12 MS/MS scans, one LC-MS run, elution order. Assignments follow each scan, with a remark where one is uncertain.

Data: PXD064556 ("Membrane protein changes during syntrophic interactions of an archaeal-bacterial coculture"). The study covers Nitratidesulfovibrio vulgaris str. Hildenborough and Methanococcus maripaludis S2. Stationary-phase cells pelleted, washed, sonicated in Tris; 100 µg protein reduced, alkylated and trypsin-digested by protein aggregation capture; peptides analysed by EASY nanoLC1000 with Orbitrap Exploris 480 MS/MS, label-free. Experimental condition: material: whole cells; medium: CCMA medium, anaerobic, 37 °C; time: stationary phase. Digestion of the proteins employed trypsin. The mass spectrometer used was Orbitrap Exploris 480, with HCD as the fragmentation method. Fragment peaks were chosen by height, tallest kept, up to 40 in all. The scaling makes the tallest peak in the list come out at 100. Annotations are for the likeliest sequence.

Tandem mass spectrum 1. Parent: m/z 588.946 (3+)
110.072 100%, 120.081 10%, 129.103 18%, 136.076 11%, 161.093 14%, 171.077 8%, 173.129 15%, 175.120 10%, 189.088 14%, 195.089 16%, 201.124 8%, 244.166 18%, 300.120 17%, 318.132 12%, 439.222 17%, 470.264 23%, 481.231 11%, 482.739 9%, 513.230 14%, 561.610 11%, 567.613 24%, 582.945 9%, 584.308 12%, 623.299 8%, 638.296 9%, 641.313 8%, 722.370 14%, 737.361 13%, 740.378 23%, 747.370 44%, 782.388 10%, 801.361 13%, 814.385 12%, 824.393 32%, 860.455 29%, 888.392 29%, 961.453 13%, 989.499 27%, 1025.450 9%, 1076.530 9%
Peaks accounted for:
175.120: y1 +R
638.296: y5
801.361: y6 +Y
888.392: y7 +S
1025.450: y8 +H
513.230: y8^2+
814.385: y14^2+
195.089: b2 +HG
641.313: b6
740.378: b7 +V
439.222: b8^2+ +H
482.739: b9^2+ +S
737.361: y6-CH4SO
824.393: y7-CH4SO
961.453: y8-CH4SO
481.231: y8-CH4SO^2+
782.388: y14-CH4SO^2+
623.299: b6-H2O
722.370: b7-H2O
567.613: p-CH4SO^3+
582.945: p-H2O^3+
173.129: int(TV-CO)
201.124: int(TV)
110.072: imm. H
136.076: imm. Y
Rank 1: HGIMTTVHSYTM(+15.99)SQR
Probability: 0.99
Formula: C73H117N23O24S2; Backbone bonds with an ion: 8 of 14; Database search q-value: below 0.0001; Protein: Glyceraldehyde-3-phosphate dehydrogenase (gap-2, Q72A53)
Looks chimeric with: TSEIYNPEPK, 2+, precursor 589.29. Ions: b2 189.088, y2 244.166, b3 318.132, y4 470.264, y5 584.308, y6 747.370, y7 860.455, y8 989.499, y9 1076.530

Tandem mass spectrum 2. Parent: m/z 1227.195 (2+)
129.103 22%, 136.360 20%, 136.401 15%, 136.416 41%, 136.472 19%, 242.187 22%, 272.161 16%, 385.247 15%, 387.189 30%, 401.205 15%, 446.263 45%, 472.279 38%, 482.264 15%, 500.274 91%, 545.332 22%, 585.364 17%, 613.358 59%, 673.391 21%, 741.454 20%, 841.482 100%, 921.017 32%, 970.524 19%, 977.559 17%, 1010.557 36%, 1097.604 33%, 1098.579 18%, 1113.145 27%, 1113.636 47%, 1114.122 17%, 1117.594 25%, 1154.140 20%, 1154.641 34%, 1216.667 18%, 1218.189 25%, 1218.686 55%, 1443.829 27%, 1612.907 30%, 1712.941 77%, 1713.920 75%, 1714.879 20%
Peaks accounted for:
446.263: y4
545.332: y5 +V
673.391: y7 +GA
841.482: y9 +PA
970.524: y10 +E
1117.594: y11 +F
1216.667: y12 +V
1443.829: y14 +KV
1712.941: y17 +PGD
921.017: y18^2+ +K
977.559: y19^2+ +I
1113.145: y22^2+ +TGI
387.189: b4
500.274: b5 +I
613.358: b6 +I
741.454: b7 +K
1010.557: b10 +PGD
1612.907: b15
1097.604: b22^2+
1154.140: b23^2+ +I
129.103: y1-H2O
242.187: y2-H2O
482.264: b5-H2O
472.279: a5
585.364: a6
1218.189: p-H2O^2+
1218.686: p-NH3^2+
272.161: int(TGI)
385.247: int(TGII)
401.205: int(ETGI)
1154.641: b23^2+ M+1
Rank 1: VETGIIKPGDKVVFEPAGAVGEIK
Probability: 0.99
Formula: C112H185N27O34; Backbone bonds with an ion: 15 of 23; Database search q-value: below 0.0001; Protein: Elongation factor 1-alpha (tuf, Q6LXI1)

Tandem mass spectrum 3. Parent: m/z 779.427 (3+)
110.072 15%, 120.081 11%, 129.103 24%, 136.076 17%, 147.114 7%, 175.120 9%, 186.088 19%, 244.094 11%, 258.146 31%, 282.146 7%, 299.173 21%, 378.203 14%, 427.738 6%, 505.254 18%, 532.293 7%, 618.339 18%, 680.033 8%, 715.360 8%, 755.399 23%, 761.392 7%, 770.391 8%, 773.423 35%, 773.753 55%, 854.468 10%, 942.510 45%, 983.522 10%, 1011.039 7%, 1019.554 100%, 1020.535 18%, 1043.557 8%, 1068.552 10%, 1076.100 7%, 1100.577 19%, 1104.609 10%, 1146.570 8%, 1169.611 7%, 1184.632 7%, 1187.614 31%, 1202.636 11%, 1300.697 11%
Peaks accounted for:
175.120: y1 +R
505.254: y4 +GSW
618.339: y5 +L
755.399: y6 +H
378.203: y6^2+
854.468: y7 +V
427.738: y7^2+
1146.570: y9 +YE
1019.554: y17^2+
1076.100: y18^2+ +L
1104.609: y19^2+ +G
186.088: b2 +QG
299.173: b3 +L
1011.039: y17-NH3^2+
282.146: b3-NH3
773.423: p-H2O^3+
773.753: p-NH3^3+
110.072: imm. H
136.076: imm. Y
Rank 1: QGLPLERPVSIYEVHLGSWR
Probability: 0.99
Formula: C107H166N30O29; Backbone bonds with an ion: 9 of 19; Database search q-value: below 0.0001; Protein: 1,4-alpha-glucan branching enzyme GlgB (glgB, Q729V5)
Looks chimeric with: TGVLSGTPLAEAWQK, 2+, precursor 779.42. Ions: y1 147.114, b3 258.146, y4 532.293, y8 942.510, y9 1043.557, y10 1100.577, y11 1187.614, y12 1300.697

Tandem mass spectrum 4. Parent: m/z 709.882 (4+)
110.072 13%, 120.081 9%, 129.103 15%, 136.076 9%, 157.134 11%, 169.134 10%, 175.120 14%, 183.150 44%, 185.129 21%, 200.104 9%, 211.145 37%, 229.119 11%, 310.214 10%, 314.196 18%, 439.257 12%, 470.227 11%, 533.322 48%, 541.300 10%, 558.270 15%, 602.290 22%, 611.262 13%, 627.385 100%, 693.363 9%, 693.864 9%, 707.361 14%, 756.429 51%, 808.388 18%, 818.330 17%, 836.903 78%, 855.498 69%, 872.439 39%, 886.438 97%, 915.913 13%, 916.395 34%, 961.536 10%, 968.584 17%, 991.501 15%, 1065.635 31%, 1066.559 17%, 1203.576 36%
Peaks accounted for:
175.120: y1 +R
627.385: y5
314.196: y5^2+
756.429: y6 +E
855.498: y7 +V
968.584: y8 +L
1065.635: y9 +P
533.322: y9^2+
1203.576: b9
602.290: b9^2+
707.361: b11^2+ +PI
808.388: b13^2+ +SD
836.903: b14^2+ +G
558.270: b14^3+
886.438: b15^2+ +V
991.501: b17^2+ +PL
183.150: int(PI-CO)
211.145: int(PI)
229.119: int(VE)
310.214: int(VPL)
439.257: int(PLVE)
470.227: int(PISDG)
611.262: int(YHYF)
110.072: imm. H
120.081: imm. F
136.076: imm. Y
Rank 1: RGEYHYFIHPISDGVPLVEPELLR
Probability: 0.90
Formula: C132H198N34O36; Backbone bonds with an ion: 10 of 23; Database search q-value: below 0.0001; Protein: Hypoxanthine/guanine phosphoribosyltransferase (hpt, Q6M0X3)

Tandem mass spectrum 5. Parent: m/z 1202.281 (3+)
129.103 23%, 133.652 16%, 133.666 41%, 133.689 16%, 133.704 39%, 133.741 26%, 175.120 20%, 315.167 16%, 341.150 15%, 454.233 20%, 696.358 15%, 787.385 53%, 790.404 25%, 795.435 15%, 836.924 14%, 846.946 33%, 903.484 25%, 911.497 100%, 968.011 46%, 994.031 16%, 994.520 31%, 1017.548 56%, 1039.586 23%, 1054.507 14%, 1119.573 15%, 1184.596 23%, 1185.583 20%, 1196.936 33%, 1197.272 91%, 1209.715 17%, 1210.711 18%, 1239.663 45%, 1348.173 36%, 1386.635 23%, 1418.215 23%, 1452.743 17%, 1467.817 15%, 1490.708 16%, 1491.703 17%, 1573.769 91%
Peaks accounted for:
175.120: y1 +R
911.497: y9
1039.586: y10 +K
1209.715: y12 +GL
994.031: y19^2+
1490.708: b14
1573.769: b30-NH3^2+
1210.711: y12 M+1
1491.703: b14 M+1
Rank 1: NGGELGWFGRGEMVKPFEDAAFGLKPGEVSAPVR
Probability: 0.60

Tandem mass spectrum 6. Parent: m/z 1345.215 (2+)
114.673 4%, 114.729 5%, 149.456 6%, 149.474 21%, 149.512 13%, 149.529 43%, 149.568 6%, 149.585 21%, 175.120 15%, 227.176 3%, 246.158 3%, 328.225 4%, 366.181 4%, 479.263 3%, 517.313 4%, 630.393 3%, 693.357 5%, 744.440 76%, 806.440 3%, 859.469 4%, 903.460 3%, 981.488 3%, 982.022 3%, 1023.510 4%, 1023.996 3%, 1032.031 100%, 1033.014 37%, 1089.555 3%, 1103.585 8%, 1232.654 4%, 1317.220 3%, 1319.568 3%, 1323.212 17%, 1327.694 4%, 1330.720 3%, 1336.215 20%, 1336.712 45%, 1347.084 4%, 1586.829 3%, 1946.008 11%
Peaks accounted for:
175.120: y1 +R
246.158: y2 +A
517.313: y5 +GTI
630.393: y6 +L
744.440: y7 +N
859.469: y8 +D
1103.585: y10 +LM
1232.654: y11 +E
903.460: y16^2+
1032.031: y19^2+ +TGV
1089.555: y20^2+ +D
227.176: b2 +IL
328.225: b3 +T
1586.829: b15
1946.008: b18 +LMD
1023.510: y19-NH3^2+
1336.215: p-H2O^2+
1336.712: p-NH3^2+
Rank 1: ILTIADTGVGMTRQELMDNLGTIAR
Probability: 0.99
Formula: C113H197N33O38S2; Backbone bonds with an ion: 13 of 24; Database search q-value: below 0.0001; Protein: Chaperone protein HtpG (htpG, Q728G0)

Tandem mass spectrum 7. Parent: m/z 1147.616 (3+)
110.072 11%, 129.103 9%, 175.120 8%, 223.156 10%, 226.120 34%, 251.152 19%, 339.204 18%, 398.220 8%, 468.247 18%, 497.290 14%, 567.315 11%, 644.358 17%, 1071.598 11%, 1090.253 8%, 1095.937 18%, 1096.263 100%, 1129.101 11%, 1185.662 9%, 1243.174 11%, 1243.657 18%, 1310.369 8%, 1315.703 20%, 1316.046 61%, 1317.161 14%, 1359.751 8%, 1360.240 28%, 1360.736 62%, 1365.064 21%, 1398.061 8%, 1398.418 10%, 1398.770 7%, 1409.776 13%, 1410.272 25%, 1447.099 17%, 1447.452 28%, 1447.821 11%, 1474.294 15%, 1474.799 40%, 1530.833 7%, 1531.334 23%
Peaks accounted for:
175.120: y1 +R
1071.598: y10-NH3
129.103: a2
Rank 1: GVPQIEVSFDIDANGIVNVAAKDLGTGKEQSIR
Probability: 0.60

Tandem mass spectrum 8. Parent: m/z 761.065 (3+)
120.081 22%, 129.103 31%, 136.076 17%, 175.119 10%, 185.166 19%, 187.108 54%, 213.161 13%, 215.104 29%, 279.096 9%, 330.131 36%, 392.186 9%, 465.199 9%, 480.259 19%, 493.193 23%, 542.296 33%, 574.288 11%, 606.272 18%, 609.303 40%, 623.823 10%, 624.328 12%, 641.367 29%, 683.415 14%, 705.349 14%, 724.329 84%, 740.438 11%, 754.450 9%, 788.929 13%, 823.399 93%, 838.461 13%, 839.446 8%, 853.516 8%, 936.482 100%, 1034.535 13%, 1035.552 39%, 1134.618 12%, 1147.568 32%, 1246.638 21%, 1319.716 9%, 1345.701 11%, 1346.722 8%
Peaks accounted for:
175.119: y1 +R
480.259: y4 +FTG
609.303: y5 +E
724.329: y6 +D
823.399: y7 +V
936.482: y8 +I
1035.552: y9 +V
1134.618: y10 +V
788.929: y14^2+
838.461: y15^2+ +V
215.104: b2 +DV
330.131: b3 +D
493.193: b4 +Y
705.349: b6 +IV
1147.568: b10
574.288: b10^2+
1246.638: b11 +V
623.823: b11^2+
1345.701: b12 +V
187.108: a2
465.199: a4
185.166: int(IV-CO)
213.161: int(IV)
279.096: int(DY)
392.186: int(DYI)
120.081: imm. F
136.076: imm. Y
624.328: b11^2+ M+1
Rank 1: DVDYIVKEGQVVIVDEFTGR
Probability: 0.99
Formula: C102H161N25O34; Backbone bonds with an ion: 13 of 19; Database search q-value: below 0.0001; Protein: Protein translocase subunit SecA (secA, Q72DV4)

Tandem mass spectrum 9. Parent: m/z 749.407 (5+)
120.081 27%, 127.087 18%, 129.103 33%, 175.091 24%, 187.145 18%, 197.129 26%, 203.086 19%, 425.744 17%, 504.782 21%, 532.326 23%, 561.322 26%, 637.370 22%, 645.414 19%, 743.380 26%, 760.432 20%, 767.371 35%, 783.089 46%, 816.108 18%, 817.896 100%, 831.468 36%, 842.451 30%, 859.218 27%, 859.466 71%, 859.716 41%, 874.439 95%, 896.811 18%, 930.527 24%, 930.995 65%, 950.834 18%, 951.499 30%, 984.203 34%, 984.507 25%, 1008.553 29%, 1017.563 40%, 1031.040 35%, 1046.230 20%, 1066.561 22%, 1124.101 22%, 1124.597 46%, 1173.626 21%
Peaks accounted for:
532.326: y5
645.414: y6 +L
760.432: y7 +D
831.468: y8 +A
930.527: y9 +V
1017.563: y10 +S
1124.101: y21^2+
1173.626: y22^2+ +V
203.086: b2 +AM
743.380: b7
842.451: b8 +V
175.091: a2
1124.597: y21^2+ M+1
Rank 1: AMLQDIAVLTGGQVVSEDMGIKLENISVADLGTAKR
Probability: 0.90
Formula: C160H276N44O54S2; Backbone bonds with an ion: 11 of 35; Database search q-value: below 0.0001; Protein: Chaperonin GroEL (groEL, Q72AL6)

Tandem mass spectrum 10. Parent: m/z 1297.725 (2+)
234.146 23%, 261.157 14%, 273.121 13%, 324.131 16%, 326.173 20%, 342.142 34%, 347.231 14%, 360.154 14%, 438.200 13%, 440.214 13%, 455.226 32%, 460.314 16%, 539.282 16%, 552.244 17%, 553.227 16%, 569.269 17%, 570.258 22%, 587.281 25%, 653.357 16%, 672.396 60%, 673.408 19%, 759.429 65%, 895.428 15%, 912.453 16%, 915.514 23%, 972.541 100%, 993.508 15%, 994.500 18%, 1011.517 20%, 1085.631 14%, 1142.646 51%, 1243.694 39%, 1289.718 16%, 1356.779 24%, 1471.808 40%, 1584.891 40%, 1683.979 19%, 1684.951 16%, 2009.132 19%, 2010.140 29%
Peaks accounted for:
261.157: y2 +NK
Rank 1: MQRPLVIIAEDVDGEALATLVVNK
Probability: 0.55
Next best: KYLISNPINSIIDSNIILGTYNK isolated at M+1, 0.10
More than one peptide fits the precursor and some of the fragments.

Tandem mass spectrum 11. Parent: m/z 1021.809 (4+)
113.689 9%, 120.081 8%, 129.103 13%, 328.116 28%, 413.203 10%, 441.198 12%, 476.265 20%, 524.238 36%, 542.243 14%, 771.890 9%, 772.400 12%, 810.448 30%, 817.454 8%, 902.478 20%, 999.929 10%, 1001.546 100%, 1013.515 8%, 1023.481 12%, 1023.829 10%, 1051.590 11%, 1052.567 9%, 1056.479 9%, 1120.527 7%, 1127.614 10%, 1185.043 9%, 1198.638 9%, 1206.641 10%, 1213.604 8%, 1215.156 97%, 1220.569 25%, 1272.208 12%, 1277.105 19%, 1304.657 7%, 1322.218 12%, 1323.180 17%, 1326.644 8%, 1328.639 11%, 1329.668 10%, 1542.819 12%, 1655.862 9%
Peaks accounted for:
476.265: y4
817.454: y7 +LLD
1051.590: y19^2+
1215.156: y22^2+ +PMV
810.448: y22^3+
1322.218: y24^2+ +TI
902.478: b8
1001.546: b9 +V
1213.604: b11 +PD
1328.639: b12 +D
771.890: b14^2+ +IT
1655.862: b15 +I
1127.614: b31^3+
1206.641: y22-NH3^2+
328.116: int(PDD)
441.198: int(PDDI)
542.243: int(PDDIT)
120.081: imm. F
Rank 1: AFIERGDLVPDDITIPMVLETLKSKGANGWLLDGFPR
Probability: 0.90
Formula: C186H295N47O54S; Backbone bonds with an ion: 11 of 36; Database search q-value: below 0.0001; Protein: Adenylate kinase (adk, Q72AR0)

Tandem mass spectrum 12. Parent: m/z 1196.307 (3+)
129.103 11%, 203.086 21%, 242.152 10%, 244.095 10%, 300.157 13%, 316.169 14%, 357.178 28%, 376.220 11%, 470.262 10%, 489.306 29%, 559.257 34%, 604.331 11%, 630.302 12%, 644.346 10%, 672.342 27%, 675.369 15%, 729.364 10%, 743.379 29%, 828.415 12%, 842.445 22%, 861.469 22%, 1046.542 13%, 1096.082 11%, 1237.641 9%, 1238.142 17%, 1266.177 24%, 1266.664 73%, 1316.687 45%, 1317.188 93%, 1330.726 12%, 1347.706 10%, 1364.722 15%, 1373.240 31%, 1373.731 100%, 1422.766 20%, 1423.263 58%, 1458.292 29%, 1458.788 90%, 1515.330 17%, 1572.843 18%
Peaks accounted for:
376.220: y4
489.306: y5 +L
604.331: y6 +D
675.369: y7 +A
861.469: y9 +SV
1330.726: y13
1237.641: y24^2+
1266.177: y25^2+ +G
1316.687: y26^2+ +T
1373.240: y27^2+ +L
1422.766: y28^2+ +V
1458.292: y29^2+ +A
203.086: b2 +AM
316.169: b3 +L
559.257: b5 +QD
672.342: b6 +I
743.379: b7 +A
842.445: b8 +V
129.103: y1-H2O
1364.722: y27-NH3^2+
644.346: a6
242.152: int(LQ)
244.095: int(QD)
300.157: int(DIA)
357.178: int(LQD)
470.262: int(LQDI)
1238.142: y24^2+ M+1
1317.188: y26^2+ M+1
1423.263: y28^2+ M+1
1458.788: y29^2+ M+1
Rank 1: AMLQDIAVLTGGQVVSEDMGIKLENISVADLGTAK
Probability: 0.90
Formula: C154H264N40O53S2; Backbone bonds with an ion: 15 of 34; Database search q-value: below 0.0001; Protein: Chaperonin GroEL (groEL, Q72AL6)